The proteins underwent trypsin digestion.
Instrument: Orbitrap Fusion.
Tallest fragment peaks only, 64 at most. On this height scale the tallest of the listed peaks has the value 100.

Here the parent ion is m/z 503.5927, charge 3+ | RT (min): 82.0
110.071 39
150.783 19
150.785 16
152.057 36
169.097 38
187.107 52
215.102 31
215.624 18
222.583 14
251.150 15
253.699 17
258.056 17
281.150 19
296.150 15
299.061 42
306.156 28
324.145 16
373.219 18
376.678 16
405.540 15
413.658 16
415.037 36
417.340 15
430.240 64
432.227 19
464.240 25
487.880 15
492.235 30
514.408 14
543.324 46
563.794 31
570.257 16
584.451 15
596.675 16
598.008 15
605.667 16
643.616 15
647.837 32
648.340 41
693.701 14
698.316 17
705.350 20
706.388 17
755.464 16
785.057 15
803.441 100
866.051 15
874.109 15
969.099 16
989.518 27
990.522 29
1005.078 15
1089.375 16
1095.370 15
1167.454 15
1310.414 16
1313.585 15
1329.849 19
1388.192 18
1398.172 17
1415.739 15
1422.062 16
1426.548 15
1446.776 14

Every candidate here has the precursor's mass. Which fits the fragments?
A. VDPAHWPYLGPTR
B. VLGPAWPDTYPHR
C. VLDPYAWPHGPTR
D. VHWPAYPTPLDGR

A

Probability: 99%
Ion assignments:
373.219 → y3+
430.240 → y4+
215.624 → y4++
543.324 → y5+
706.388 → y6+
803.441 → y7+
989.518 → y8+
563.794 → y9++
647.837 → y11++
432.227 → y11+++
705.350 → y12++
215.102 → b2+
187.107 → a2+
306.156 → int(PAH)
492.235 → int(PAHW)
110.071 → H immonium
648.340 → y11++ iso1
990.522 → y8+ iso1